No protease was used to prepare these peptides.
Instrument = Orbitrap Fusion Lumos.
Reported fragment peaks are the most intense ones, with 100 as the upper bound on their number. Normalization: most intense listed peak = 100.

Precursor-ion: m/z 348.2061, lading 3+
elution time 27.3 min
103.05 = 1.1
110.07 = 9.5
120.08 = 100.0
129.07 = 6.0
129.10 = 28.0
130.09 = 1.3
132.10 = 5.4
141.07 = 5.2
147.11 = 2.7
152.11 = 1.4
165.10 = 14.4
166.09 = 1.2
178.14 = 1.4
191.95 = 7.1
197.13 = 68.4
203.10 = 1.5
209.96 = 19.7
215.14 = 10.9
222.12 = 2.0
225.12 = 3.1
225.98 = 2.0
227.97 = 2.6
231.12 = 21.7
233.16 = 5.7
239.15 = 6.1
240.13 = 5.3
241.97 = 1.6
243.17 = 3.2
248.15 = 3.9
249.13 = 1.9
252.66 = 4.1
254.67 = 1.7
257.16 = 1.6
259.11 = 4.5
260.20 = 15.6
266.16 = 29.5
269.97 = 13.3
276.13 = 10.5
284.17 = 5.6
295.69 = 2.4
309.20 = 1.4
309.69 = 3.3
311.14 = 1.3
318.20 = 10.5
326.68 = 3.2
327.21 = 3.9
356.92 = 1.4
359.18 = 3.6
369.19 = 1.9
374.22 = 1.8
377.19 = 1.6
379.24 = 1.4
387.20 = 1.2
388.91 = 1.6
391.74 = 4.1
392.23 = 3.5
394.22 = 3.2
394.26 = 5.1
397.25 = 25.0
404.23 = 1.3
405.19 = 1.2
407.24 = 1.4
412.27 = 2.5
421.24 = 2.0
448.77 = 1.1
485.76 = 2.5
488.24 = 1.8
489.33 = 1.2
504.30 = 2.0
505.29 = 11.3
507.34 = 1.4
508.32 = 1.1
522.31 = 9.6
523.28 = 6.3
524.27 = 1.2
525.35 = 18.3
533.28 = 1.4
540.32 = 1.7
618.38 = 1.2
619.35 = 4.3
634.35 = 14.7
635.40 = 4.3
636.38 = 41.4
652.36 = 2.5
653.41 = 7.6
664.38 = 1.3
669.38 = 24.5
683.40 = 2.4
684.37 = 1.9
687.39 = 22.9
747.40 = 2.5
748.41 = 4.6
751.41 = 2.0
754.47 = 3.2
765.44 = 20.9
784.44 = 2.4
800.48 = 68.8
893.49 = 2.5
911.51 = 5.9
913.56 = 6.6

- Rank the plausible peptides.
  - ELFQKHKL | very strong

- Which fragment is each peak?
  120.08 [imm F] | 800.48 [y6] | 636.38 [y5-NH3] | 266.16 [int(KH)] | 397.25 [y3] | 525.35 [y4] | 260.20 [y2] | 215.14 [a2] | 276.13 [int(FQ)] | 522.31 [int(QKHK)] | 110.07 [imm H] | 653.41 [y5] | 913.56 [y7] | 911.51 [b7] | 132.10 [y1] | 394.26 [int(KHK)] | 327.21 [y5^2+] | 392.23 [y6-NH3^2+] | 394.22 [int(QKH)] | 243.17 [y2-NH3] | 225.12 [b2-H2O] | 893.49 [b7-H2O] | 254.67 [y4-NH3^2+] | 257.16 [int(QK)] | 379.24 [y3-H2O] | 507.34 [y4-H2O] | 404.23 [int(FQK)] | 448.77 [y7-NH3^2+] | 508.32 [y4-NH3]

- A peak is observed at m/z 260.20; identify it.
  The ion y2 accounts for m/z 260.20: the last 2 residues (KL), charge 1+.

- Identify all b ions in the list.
  b7.